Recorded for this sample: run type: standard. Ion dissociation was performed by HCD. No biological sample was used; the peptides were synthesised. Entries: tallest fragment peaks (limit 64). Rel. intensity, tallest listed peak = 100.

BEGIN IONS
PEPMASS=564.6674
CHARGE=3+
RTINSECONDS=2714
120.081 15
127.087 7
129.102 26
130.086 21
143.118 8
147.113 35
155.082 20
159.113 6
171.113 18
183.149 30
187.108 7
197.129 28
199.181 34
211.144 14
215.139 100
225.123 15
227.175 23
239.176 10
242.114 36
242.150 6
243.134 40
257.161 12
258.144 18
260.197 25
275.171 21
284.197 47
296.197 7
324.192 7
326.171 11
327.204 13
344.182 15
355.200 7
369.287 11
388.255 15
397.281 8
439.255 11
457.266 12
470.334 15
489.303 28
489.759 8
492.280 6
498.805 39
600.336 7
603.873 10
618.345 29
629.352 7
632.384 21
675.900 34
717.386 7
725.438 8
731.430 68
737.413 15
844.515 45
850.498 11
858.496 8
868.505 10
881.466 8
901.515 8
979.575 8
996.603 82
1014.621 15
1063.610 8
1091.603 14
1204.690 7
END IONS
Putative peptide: ELVSGPLPC[+57.0215]RLPLLK 99%
PTMs: carbamidomethylation on C9
Molecular formula: C77H134N20O20S
Calculated monoisotopic mass: 1690.9804 Da
Intensity explained: 43%
Peak labels: 215.139 -> a2, 996.603 -> y8, 243.134 -> b2, 498.805 -> y8^2, 242.114 -> internal SGP, 147.113 -> y1, 675.900 -> y12^2, 129.102 -> y1-H2O, 260.197 -> y2, 632.384 -> y11^2, 130.086 -> y1-NH3, 737.413 -> internal PLPC[+57.0215]RL, 225.123 -> b2-H2O, 470.334 -> y4, 603.873 -> y10^2, 725.438 -> y13^2, 979.575 -> y8-NH3, 324.192 -> b3-H2O, 355.200 -> internal SGPL